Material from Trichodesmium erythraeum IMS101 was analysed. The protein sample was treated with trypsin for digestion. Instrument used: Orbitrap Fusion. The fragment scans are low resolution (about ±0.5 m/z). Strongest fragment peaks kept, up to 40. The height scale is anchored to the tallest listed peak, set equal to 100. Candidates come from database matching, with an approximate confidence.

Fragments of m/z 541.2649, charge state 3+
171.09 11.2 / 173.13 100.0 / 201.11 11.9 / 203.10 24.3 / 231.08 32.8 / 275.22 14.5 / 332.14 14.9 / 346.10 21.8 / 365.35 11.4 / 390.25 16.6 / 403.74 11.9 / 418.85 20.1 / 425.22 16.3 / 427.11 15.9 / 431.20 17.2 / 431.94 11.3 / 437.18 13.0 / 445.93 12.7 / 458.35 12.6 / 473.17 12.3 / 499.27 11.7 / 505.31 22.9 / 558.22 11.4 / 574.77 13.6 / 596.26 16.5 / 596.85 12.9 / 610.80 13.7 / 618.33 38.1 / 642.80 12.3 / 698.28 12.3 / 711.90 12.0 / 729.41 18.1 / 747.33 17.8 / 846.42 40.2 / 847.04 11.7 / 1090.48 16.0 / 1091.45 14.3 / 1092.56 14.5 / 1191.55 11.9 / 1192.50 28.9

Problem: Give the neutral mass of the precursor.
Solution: 1620.773 Da, the result of (m/z minus 1.00728) times 3.

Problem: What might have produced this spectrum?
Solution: TVTETDEVEIDDKK
Reliability: 0.99

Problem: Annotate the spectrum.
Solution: 173.13 a2 | 201.11 b2 | 275.22 y2 | 390.25 y3 | 431.20 b4 | 505.31 y4 | 596.26 y10++ | 618.33 y5 | 729.41 y6-H2O or b13-H2O++ | 747.33 y6 | 846.42 y7 | 1090.48 y9 | 1191.55 y10

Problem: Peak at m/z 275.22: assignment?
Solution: The m/z 275.22 peak is y2, meaning the last 2 residues (KK), charge 1+.

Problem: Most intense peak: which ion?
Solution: The signal at m/z 173.13 is annotated a2: the first 2 residues (TV), charge 1+, minus CO.